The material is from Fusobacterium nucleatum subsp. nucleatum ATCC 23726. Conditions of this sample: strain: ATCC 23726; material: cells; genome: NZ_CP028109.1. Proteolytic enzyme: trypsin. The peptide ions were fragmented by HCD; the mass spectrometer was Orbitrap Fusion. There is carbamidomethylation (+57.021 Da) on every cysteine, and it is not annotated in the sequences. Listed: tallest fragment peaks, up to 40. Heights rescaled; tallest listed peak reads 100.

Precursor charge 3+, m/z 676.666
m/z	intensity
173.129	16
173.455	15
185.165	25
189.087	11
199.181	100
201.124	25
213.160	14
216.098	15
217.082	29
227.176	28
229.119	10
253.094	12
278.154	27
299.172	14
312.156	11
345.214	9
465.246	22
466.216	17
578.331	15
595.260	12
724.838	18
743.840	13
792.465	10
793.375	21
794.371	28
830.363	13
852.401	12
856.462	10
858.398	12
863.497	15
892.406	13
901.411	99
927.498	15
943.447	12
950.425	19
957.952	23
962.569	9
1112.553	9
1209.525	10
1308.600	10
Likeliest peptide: LLSEVTFRN[+0.9840]DKEEGMMK
Confidence: 90%
Other contenders: none in contention
Mods: deamidation on N9; Molecular formula: C86H142N22O30S2; Calculated mass: 2026.9704 Da; Backbone bonds with an ion: 8 of 16; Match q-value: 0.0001; Protein: MORN repeat protein (HMPREF0397_1518, D5RE83); Residues whose order the peaks leave open: S3-E4, T6-D10, K11-E12, G14-M15, M16-K17
Peaks accounted for:
173.129,internal-LS-CO
189.087,internal-SE-CO
199.181,a2
201.124,internal-LS
217.082,internal-SE
227.176,b2
229.119,internal-EV
278.154,y2
466.216,y4
595.260,y5
743.840,y12 2+
793.375,y13 2+
852.401,y7
892.406,y15-H2O 2+
901.411,y15 2+
957.952,y16 2+